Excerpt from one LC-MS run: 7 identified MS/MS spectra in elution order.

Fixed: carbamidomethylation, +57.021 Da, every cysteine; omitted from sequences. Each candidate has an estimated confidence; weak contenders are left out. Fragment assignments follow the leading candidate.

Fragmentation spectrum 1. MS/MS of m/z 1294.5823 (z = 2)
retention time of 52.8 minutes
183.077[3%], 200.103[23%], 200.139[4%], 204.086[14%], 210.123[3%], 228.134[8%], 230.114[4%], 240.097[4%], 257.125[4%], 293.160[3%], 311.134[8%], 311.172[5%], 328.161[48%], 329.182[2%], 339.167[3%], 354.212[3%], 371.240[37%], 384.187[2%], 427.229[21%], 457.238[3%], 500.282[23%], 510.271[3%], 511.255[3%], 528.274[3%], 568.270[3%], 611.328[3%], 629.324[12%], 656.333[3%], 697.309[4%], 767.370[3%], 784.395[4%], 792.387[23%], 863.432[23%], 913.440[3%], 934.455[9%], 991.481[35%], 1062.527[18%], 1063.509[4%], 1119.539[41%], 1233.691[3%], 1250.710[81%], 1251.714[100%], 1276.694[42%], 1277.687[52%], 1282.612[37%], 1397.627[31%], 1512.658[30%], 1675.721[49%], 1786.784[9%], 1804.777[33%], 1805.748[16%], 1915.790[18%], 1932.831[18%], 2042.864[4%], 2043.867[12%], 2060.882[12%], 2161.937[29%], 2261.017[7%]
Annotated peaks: [(371.240, "y3 +PVR"), (500.282, "y4 +E"), (629.324, "y5 +E"), (792.387, "y6 +Y"), (863.432, "y7 +A"), (934.455, "y8 +A"), (991.481, "y9 +G"), (1062.527, "y10 +A"), (1119.539, "y11 +G"), (1282.612, "y12 +Y"), (1397.627, "y13 +D"), (1512.658, "y14 +D"), (1675.721, "y15 +Y"), (1804.777, "y16 +E"), (1932.831, "y17 +Q"), (2060.882, "y18 +Q"), (2161.937, "y19 +T"), (2261.017, "y20 +V"), (200.103, "b2 +AQ"), (328.161, "b3 +Q"), (427.229, "b4 +V"), (528.274, "b5 +T"), (656.333, "b6 +Q"), (784.395, "b7 +Q"), (913.440, "b8 +E"), (354.212, "y3-17"), (1786.784, "y16-18"), (1915.790, "y17-17"), (2042.864, "y18-18"), (2043.867, "y18-17"), (183.077, "b2-17"), (311.134, "b3-17"), (510.271, "b5-18"), (511.255, "b5-17"), (767.370, "b7-17"), (200.139, "int QV-28"), (228.134, "int QV"), (230.114, "int TQ"), (257.125, "int QQ"), (311.172, "int QVT-18"), (329.182, "int QVT"), (457.238, "int QQVT")]
Top candidate: AQQVTQQEYDDYGAGAAYEEPVR
How sure: 99%
Alternative assignments: none in contention
Mods: none; Calculated monoisotopic mass: 2587.1463 Da; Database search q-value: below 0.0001; Protein: K Homology domain-containing protein (DPMN_083149, A0A9D4BAU4); Precursor neutral mass: 2587.150 Da

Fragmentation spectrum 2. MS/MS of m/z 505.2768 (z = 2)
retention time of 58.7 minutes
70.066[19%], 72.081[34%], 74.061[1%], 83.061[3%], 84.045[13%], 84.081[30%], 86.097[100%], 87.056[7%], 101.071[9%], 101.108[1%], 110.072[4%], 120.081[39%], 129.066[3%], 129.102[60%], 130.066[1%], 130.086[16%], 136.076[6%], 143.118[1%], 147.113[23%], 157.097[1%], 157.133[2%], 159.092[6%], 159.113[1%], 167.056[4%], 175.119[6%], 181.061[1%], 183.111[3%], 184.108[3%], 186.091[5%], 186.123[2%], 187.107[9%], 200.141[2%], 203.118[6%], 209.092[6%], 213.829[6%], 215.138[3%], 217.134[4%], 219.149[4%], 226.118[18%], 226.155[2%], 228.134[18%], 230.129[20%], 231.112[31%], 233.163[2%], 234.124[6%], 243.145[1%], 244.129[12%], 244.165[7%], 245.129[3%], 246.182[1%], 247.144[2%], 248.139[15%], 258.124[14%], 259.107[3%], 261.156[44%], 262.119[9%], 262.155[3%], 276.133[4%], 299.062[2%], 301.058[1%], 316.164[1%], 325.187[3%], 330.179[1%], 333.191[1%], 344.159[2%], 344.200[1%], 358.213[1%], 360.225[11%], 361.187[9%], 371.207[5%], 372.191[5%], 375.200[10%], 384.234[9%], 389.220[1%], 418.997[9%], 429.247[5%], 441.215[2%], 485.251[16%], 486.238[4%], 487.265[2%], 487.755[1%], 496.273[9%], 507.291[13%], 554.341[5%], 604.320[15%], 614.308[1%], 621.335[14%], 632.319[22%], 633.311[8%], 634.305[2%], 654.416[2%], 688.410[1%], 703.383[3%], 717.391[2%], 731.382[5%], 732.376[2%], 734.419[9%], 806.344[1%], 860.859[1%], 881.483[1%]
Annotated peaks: [(147.113, "y1 +K"), (261.156, "y2 +N"), (360.225, "y3 +V"), (507.291, "y4 +F"), (621.335, "y5 +N"), (734.419, "y6 +L"), (881.483, "y7 +F"), (276.133, "b2 +QF"), (389.220, "b3 +L"), (129.102, "y1-18"), (130.086, "y1-17"), (243.145, "y2-18"), (244.129, "y2-17"), (717.391, "y6-17"), (258.124, "b2-18"), (259.107, "b2-17"), (371.207, "b3-18"), (372.191, "b3-17"), (485.251, "b4-18"), (486.238, "b4-17"), (632.319, "b5-18"), (633.311, "b5-17"), (731.382, "b6-18"), (732.376, "b6-17"), (101.071, "a1"), (248.139, "a2"), (496.273, "p-18^2"), (200.141, "int LN-28"), (219.149, "int FV-28"), (228.134, "int LN"), (234.124, "int NF-28"), (247.144, "int FV"), (262.119, "int NF"), (361.187, "int NFV"), (375.200, "int FLN"), (72.081, "imm V"), (84.045, "imm Q-17"), (84.081, "imm K-17"), (86.097, "imm L/I"), (87.056, "imm N"), (101.108, "imm K"), (120.081, "imm F")]
Top candidate: QFLNFVNK
How sure: 99%
Alternative assignments: none in contention
Mods: none; Calculated monoisotopic mass: 1008.5393 Da; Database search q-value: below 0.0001; Protein: Aspartyl aminopeptidase (DPMN_074403, A0A9D3YJQ0); Precursor neutral mass: 1008.539 Da

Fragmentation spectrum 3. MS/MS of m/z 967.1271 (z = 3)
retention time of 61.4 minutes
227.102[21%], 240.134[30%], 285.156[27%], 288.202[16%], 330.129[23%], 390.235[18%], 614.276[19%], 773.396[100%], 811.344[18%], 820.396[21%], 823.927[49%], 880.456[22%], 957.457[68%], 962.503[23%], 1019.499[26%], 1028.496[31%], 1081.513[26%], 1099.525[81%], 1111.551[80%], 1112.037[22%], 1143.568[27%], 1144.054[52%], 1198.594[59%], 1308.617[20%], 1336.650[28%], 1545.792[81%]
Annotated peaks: [(390.235, "y4"), (820.396, "y8"), (957.457, "y9 +H"), (1028.496, "y10 +A"), (1099.525, "y11 +A"), (1198.594, "y12 +V"), (1545.792, "y15 +PLH"), (773.396, "y15^2"), (823.927, "y16^2 +T"), (880.456, "y17^2 +L"), (1019.499, "y19^2 +DY"), (1143.568, "y21^2 +TM(+15.99)"), (285.156, "b3 +ANV"), (614.276, "b6 +DDV"), (1081.513, "y11-18"), (1111.551, "y21-64^2"), (330.129, "int VDD")]
Top candidate: ANVDDVTM(+15.99)DYLTPLHVAAHCGNVATAK
How sure: 90%
Alternative assignments: none in contention
Mods: oxidation on M8; Calculated monoisotopic mass: 2898.3640 Da; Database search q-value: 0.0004; Protein: Ankyrin (DPMN_032706, A0A9D4RKC4); Precursor neutral mass: 2898.359 Da

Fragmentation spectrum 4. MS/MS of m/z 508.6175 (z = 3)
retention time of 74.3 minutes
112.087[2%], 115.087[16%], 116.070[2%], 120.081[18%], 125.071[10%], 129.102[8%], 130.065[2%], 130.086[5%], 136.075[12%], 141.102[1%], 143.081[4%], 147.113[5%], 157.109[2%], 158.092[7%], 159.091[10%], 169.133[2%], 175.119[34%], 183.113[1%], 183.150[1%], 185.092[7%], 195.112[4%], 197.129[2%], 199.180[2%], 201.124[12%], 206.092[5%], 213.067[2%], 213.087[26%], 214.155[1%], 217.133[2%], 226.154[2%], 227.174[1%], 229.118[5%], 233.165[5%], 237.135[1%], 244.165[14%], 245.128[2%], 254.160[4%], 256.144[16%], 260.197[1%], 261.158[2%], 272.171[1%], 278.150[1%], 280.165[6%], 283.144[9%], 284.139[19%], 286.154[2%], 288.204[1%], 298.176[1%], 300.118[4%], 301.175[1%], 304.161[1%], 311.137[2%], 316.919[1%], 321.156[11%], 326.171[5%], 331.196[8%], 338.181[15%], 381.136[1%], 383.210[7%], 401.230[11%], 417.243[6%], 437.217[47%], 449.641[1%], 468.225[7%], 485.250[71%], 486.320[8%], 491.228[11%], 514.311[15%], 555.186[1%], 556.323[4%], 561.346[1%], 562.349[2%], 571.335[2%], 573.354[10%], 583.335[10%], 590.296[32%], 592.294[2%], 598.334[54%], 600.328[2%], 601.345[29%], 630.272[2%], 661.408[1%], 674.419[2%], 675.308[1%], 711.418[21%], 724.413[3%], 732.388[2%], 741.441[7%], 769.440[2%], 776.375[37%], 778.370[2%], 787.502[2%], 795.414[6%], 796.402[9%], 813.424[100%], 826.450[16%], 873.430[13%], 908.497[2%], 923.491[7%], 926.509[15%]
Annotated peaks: [(175.119, "y1 +R"), (338.181, "y2 +Y"), (485.250, "y3 +F"), (598.334, "y4 +I"), (711.418, "y5 +I"), (826.450, "y6 +D"), (923.491, "y7 +P"), (254.160, "b2 +RP"), (401.230, "b3 +F"), (514.311, "b4 +L"), (601.345, "b5 +S"), (301.175, "b5^2"), (813.424, "b7 +PD"), (926.509, "b8 +I"), (157.109, "y1-18"), (158.092, "y1-17"), (321.156, "y2-17"), (468.225, "y3-17"), (237.135, "b2-17"), (583.335, "b5-18"), (795.414, "b7-18"), (796.402, "b7-17"), (908.497, "b8-18"), (486.320, "a4"), (573.354, "a5"), (183.113, "int LS-18"), (185.092, "int SP"), (199.180, "int II-28"), (201.124, "int LS"), (213.087, "int PD"), (217.133, "int PF-28"), (227.174, "int II"), (229.118, "int DI"), (233.165, "int FL-28"), (245.128, "int PF"), (261.158, "int FL"), (280.165, "int LSP-18"), (283.144, "int FY-28"), (298.176, "int LSP"), (300.118, "int SPD"), (311.137, "int FY"), (326.171, "int PDI"), (112.087, "imm R-17"), (120.081, "imm F"), (136.075, "imm Y")]
Top candidate: RPFLSPDIIFYR
How sure: 99%
Alternative assignments: none in contention
Mods: none; Calculated monoisotopic mass: 1522.8296 Da; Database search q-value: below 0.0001; Protein: Cytochrome P450 (DPMN_035140, A0A9D4M6Z3); Precursor neutral mass: 1522.831 Da

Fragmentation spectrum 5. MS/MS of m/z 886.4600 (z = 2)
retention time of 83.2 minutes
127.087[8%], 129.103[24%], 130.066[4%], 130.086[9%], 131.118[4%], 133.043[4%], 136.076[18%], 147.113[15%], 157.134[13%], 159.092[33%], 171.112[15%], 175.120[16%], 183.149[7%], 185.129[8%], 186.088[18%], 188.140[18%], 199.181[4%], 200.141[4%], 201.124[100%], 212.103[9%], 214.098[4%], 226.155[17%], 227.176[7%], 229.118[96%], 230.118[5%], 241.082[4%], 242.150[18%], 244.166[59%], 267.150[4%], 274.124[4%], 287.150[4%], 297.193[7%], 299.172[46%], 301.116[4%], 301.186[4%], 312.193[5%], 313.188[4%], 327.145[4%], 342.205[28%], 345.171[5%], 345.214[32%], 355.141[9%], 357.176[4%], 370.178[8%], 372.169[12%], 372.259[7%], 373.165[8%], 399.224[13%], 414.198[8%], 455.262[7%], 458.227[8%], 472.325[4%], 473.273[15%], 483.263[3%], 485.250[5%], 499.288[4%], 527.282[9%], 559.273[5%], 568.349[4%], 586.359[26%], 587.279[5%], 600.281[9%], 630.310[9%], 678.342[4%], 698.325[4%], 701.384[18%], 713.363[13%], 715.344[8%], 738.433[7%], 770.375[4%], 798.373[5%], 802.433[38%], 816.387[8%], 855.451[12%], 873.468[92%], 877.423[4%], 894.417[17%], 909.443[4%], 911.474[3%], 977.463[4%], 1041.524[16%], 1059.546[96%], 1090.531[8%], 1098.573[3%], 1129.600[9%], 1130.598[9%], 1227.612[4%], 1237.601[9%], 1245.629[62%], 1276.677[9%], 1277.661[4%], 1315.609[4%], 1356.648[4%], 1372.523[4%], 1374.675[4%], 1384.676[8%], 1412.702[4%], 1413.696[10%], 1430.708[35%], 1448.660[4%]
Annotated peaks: [(147.113, "y1 +K"), (244.166, "y2 +P"), (345.214, "y3 +T"), (473.273, "y4 +Q"), (586.359, "y5 +L"), (701.384, "y6 +D"), (802.433, "y7 +T"), (873.468, "y8 +A"), (1059.546, "y9 +W"), (1245.629, "y10 +W"), (1430.708, "y12 +GQ"), (229.118, "b2 +DI"), (342.205, "b3 +I"), (399.224, "b4 +G"), (527.282, "b5 +Q"), (713.363, "b6 +W"), (129.103, "y1-18"), (130.086, "y1-17"), (226.155, "y2-18"), (455.262, "y4-18"), (568.349, "y5-18"), (855.451, "y8-18"), (1227.612, "y10-18"), (1356.648, "y11-17"), (678.342, "y11-18^2"), (1412.702, "y12-18"), (201.124, "a2"), (499.288, "a5"), (171.112, "int IG"), (186.088, "int GQ"), (199.181, "int II-28"), (227.176, "int II"), (242.150, "int LQ"), (299.172, "int IGQ"), (345.171, "int WW-28"), (357.176, "int DLQ"), (372.169, "int GQW"), (373.165, "int WW"), (458.227, "int TDLQ"), (485.250, "int IGQW"), (159.092, "imm W")]
Top candidate: DIIGQWWATDLQTPK
How sure: 90%
Alternative assignments: none in contention
Mods: none; Calculated monoisotopic mass: 1770.8941 Da; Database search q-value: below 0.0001; Protein: Amine oxidase domain-containing protein (DPMN_036976, A0A9D4MCL2); Precursor neutral mass: 1770.905 Da

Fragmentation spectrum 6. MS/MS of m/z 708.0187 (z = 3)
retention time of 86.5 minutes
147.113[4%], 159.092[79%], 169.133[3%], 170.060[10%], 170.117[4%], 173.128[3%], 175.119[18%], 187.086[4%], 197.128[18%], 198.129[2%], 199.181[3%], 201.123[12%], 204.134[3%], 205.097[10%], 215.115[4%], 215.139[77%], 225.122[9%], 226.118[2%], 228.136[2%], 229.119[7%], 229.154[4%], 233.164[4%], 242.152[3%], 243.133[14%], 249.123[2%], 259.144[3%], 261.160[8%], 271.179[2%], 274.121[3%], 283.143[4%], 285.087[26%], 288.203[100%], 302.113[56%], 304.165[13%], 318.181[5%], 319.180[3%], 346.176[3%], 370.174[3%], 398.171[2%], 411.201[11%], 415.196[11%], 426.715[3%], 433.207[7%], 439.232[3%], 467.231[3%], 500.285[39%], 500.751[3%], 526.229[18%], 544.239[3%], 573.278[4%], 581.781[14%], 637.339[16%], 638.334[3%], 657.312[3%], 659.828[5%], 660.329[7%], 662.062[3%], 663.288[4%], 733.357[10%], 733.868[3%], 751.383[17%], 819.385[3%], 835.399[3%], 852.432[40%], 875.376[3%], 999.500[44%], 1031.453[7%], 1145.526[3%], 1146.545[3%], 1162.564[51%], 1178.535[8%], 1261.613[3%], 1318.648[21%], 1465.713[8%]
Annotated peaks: [(175.119, "y1 +R"), (288.203, "y2 +L"), (500.285, "y4 +PD"), (637.339, "y5 +H"), (751.383, "y6 +N"), (852.432, "y7 +T"), (426.715, "y7^2"), (999.500, "y8 +F"), (1162.564, "y9 +Y"), (581.781, "y9^2"), (1261.613, "y10 +V"), (1318.648, "y11 +G"), (659.828, "y11^2"), (1465.713, "y12 +F"), (733.357, "y12^2"), (243.133, "b2 +EI"), (544.239, "b4 +WD"), (657.312, "b5 +L"), (271.179, "y2-17"), (835.399, "y7-17"), (1145.526, "y9-17"), (573.278, "y9-17^2"), (225.122, "b2-18"), (411.201, "b3-18"), (526.229, "b4-18"), (215.139, "a2"), (201.123, "int DL-28"), (205.097, "int FG"), (229.119, "int DL"), (233.164, "int LF-28"), (249.123, "int FT"), (261.160, "int LF"), (302.113, "int WD"), (304.165, "int FGV"), (318.181, "int LFG"), (415.196, "int IWD"), (433.207, "int DLFG"), (467.231, "int FGVY"), (159.092, "imm W"), (660.329, "y11^2 M+1")]
Top candidate: EIWDLFGVYFTNHPDLR
How sure: 99%
Alternative assignments: none in contention
Mods: none; Calculated monoisotopic mass: 2121.0320 Da; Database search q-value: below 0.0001; Protein: NADH dehydrogenase [ubiquinone] iron-sulfur protein 3, mitochondrial (DPMN_178284, A0A9D4EEQ9); Precursor neutral mass: 2121.034 Da

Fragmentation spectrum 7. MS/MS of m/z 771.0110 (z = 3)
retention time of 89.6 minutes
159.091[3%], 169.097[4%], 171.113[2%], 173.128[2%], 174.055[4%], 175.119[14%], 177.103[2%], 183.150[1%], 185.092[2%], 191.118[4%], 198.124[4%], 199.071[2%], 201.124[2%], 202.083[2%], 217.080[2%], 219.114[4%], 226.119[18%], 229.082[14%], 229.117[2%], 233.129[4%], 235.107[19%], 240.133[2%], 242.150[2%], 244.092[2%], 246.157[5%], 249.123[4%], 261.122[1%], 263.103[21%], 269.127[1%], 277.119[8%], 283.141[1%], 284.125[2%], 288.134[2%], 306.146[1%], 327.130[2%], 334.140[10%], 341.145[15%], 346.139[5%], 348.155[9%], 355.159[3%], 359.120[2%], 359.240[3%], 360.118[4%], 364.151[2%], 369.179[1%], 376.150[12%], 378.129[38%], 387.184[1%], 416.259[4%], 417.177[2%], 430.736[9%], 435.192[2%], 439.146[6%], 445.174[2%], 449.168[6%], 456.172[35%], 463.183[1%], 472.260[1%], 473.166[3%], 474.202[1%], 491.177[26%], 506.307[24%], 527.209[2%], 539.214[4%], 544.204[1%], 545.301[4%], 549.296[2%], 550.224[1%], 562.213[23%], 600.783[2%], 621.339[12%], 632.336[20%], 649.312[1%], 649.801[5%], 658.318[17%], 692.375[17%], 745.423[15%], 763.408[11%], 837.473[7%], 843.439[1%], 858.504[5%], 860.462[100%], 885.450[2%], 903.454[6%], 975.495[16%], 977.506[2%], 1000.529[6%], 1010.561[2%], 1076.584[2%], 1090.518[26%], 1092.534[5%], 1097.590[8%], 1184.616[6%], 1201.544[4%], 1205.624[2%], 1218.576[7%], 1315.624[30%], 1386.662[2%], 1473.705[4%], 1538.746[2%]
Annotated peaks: [(175.119, "y1 +R"), (246.157, "y2 +A"), (359.240, "y3 +L"), (506.307, "y4 +F"), (621.339, "y5 +D"), (692.375, "y6 +A"), (763.408, "y7 +A"), (860.462, "y8 +P"), (430.736, "y8^2"), (975.495, "y9 +D"), (1090.518, "y10 +D"), (1218.576, "y11 +Q"), (1315.624, "y12 +P"), (658.318, "y12^2"), (1386.662, "y13 +A"), (1473.705, "y14 +S"), (229.082, "b2 +(+42.01)-AD"), (376.150, "b3 +F"), (491.177, "b4 +D"), (562.213, "b5 +A"), (843.439, "y8-17"), (1201.544, "y11-17"), (600.783, "y11-18^2"), (649.312, "y12-18^2"), (649.801, "y12-17^2"), (473.166, "b4-18"), (544.204, "b5-18"), (348.155, "a3"), (463.183, "a4"), (169.097, "int AP"), (191.118, "int AF-28"), (198.124, "int PQ-28"), (199.071, "int ES-18"), (217.080, "int ES"), (219.114, "int AF"), (226.119, "int PQ"), (235.107, "int DF-28"), (240.133, "int PAA"), (244.092, "int QD"), (249.123, "int FE-28"), (263.103, "int DF"), (277.119, "int FE"), (284.125, "int DPA"), (334.140, "int FDA"), (341.145, "int PQD"), (346.139, "int FES-18"), (355.159, "int DPAA"), (359.120, "int QDD"), (364.151, "int FES"), (378.129, "int DFD"), (449.168, "int DFDA"), (456.172, "int PQDD")]
Top candidate: (+42.01)-ADFDAFESAPQDDPAADFLAR
How sure: 99%
Alternative assignments: none in contention
Mods: acetylation on the N-terminus; Calculated monoisotopic mass: 2310.0077 Da; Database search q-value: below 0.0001; Protein: Clathrin light chain (DPMN_021210, A0A9D4NMH8); Precursor neutral mass: 2310.011 Da

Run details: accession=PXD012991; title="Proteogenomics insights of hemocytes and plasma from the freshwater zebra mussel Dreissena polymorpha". The sample under study is from Dreissena polymorpha. Digestion enzyme: trypsin. Mass spectrometer: Q Exactive.